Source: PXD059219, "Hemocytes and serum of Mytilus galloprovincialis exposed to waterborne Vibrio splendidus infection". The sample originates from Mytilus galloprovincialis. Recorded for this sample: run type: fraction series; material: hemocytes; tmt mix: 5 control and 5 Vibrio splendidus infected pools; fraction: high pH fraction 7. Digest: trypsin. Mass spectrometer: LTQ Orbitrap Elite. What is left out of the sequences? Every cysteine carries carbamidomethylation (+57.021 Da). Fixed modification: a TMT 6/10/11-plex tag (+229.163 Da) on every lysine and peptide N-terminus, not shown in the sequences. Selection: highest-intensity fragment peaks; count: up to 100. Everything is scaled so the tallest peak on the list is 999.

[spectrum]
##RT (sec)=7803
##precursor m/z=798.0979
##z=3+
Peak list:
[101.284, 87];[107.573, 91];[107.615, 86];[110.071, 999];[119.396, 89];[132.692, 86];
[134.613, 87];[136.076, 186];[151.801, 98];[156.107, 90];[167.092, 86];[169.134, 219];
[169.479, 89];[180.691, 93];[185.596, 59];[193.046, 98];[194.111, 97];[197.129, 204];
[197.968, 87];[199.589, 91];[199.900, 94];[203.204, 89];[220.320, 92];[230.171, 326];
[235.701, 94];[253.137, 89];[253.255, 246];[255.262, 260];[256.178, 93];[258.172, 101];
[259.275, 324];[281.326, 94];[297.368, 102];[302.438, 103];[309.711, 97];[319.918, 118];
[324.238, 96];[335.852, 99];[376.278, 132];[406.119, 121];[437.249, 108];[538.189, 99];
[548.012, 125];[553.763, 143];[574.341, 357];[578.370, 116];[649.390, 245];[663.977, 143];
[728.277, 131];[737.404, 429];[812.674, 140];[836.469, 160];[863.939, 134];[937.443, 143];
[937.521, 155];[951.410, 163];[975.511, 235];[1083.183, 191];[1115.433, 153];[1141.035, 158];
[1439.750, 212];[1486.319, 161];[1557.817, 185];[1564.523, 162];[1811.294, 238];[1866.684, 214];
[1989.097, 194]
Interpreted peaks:
376.278: y1+
649.390: y3+
975.511: y6+
574.341: b4+
737.404: b5+
836.469: b6+
937.521: b7+
863.939: b14-NH3++
110.071: imm H
136.076: imm Y
230.171: whole tag
Ranking: {"SVSAYVTHPVFPNDSWK": "probable, 90%"}
Modifications: only the fixed ones
Chemical formula: C106[13C]8H168N24[15N]2O30
Theoretical neutral mass: 2391.2629 Da
Explained intensity: 31%
Backbone bonds with an ion: 7 of 16
Observed mass: 2391.272 Da